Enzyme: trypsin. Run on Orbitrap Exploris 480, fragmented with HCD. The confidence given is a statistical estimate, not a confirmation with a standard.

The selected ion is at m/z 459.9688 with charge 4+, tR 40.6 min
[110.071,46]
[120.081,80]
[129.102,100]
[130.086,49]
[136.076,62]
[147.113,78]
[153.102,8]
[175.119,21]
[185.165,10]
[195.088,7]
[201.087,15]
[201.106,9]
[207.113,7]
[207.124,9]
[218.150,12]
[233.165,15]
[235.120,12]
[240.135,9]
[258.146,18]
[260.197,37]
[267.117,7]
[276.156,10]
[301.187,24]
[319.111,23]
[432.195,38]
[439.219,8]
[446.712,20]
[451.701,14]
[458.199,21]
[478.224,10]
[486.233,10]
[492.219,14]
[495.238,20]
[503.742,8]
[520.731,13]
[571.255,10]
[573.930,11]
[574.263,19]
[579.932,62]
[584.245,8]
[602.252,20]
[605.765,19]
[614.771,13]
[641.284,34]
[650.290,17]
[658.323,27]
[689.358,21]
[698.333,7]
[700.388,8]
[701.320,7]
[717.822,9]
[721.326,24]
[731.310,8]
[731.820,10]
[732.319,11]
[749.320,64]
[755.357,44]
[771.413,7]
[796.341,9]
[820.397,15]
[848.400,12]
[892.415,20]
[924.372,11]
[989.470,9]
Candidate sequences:
1) VGREDGSFPHGTSAYEK (near certain)
Elemental formula: C79H117N23O28
Theoretical neutral mass: 1835.8438 Da
Precursor mass error: +1.2 ppm
Intensity explained: 51%
Bonds covered: 9 of 16
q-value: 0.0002
Measured neutral mass: 1835.846 Da
Peptide ends: one end was not made by the enzyme
Ion assignments: 110.071 is immonium H, 120.081 is immonium F, 129.102 is a2, 130.086 is y1-NH3, 136.076 is immonium Y, 147.113 is y1, 195.088 is internal HG, 207.124 is internal PH-CO, 235.120 is internal PH, 258.146 is y2-H2O, 276.156 is y2, 439.219 is y3, 446.712 is y8++, 458.199 is internal GRED, 486.233 is y9-H2O++, 495.238 is y9++, 579.932 is y16+++, 698.333 is y6, 701.320 is b7, 755.357 is y7, 892.415 is y8, 989.470 is y9